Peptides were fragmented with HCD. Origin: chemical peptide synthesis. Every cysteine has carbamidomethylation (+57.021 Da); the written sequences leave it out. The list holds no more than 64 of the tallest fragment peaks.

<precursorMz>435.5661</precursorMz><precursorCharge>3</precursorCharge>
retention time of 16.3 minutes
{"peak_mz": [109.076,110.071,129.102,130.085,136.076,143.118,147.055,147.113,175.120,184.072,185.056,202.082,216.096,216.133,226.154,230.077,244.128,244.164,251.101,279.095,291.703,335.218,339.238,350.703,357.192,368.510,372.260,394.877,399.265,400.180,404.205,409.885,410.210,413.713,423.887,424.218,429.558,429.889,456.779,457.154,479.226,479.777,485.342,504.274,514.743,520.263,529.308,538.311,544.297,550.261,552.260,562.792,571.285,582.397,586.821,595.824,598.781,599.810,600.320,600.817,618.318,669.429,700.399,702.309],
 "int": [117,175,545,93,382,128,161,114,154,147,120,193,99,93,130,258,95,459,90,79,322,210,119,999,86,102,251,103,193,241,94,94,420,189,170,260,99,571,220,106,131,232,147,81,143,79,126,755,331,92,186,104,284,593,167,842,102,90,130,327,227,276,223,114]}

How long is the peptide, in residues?
The peptide is 11 residues long.

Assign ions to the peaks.
ion	m/z
y1 +K	147.11
y2 +P	244.16
y3 +K	372.26
y4 +I	485.34
y5 +P	582.40
y5 2+	291.70
y6 +S	669.43
y6 2+	335.22
y7 2+ +K	399.27
y8 2+ +D	456.78
y9 2+ +Y	538.31
y10 2+ +D	595.82
b2 +ND	230.08
y1-H2O	129.10
y1-NH3	130.09
y2-H2O	226.15
y9-H2O 2+	529.31
y10-H2O 2+	586.82
b10-NH3 2+	571.29
a2	202.08
p-H2O 3+	429.56
p-NH3 3+	429.89
int KS	216.13
int DK	244.13
int DY-CO	251.10
int DY	279.10
int PIK	339.24
imm Y	136.08

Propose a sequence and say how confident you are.
NDYDKSPIKPK
Conf.: firm, 99%
Alternatives: nothing close

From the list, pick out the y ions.
y1, y2, y3, y4, y5, y6, y7, y8, y9 and y10.

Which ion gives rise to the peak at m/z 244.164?
The peak at m/z 244.164 is the ion y2, which here means the last 2 residues (PK), charge 1+.

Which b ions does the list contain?
b2.

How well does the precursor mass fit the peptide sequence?
Using the theoretical m/z of 435.5663, one obtains an error of -0.6 ppm.